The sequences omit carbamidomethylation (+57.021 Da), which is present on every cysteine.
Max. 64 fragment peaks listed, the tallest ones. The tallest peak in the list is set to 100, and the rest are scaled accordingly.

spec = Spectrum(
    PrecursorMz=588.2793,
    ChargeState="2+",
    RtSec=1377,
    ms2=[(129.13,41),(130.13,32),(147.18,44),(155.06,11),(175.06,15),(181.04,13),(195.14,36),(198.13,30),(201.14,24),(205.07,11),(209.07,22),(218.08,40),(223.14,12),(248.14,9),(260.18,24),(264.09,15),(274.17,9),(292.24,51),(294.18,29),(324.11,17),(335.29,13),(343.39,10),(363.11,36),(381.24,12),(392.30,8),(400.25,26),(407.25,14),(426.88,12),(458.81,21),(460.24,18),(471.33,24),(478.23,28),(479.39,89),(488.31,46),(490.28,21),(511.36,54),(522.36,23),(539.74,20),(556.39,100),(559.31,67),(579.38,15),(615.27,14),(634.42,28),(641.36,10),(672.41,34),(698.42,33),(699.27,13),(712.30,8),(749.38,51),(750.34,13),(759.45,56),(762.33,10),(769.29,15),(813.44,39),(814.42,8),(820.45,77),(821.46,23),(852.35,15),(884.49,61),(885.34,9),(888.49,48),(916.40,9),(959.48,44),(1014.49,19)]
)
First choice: PGHADYAGM(ox)LK (secure)
Modifications: oxidation on M9
Chemical formula: C51H78N14O16S
Monoisotopic mass: 1174.5441 Da
Precursor mass error: -0.0 ppm
Bond coverage: 9 of 10
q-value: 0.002
Protein match: Chorismate synthase (aroC, A0QWQ9)
Order not shown by the fragments: P1-G2
Annotation: y_8 (884.49) | y_9^2 (511.36) | b_3 (292.24) | y_1 (147.18) | y_1-18 (129.13) | y_7 (813.44) | b_4 (363.11) | y_6 (698.42) | b_5 (478.23) | y_2 (260.18) | b_5-18 (460.24) | precursor-18^2 (579.38) | b_8 (769.29) | y_3 (407.25) | a_4 (335.29) | y_6+i (699.27) | b_2 (155.06) | b_6 (641.36) | y_8+i (885.34) | b_9 (916.40) | b_3-18 (274.17) | y_7+i (814.42) | b_7 (712.30)

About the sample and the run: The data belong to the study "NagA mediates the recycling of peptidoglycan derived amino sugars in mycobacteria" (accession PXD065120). This sample is of Mycolicibacterium smegmatis origin. Cleaved with trypsin. Which instrument? Orbitrap Fusion. MS2 resolution: low (0.5 m/z tolerance).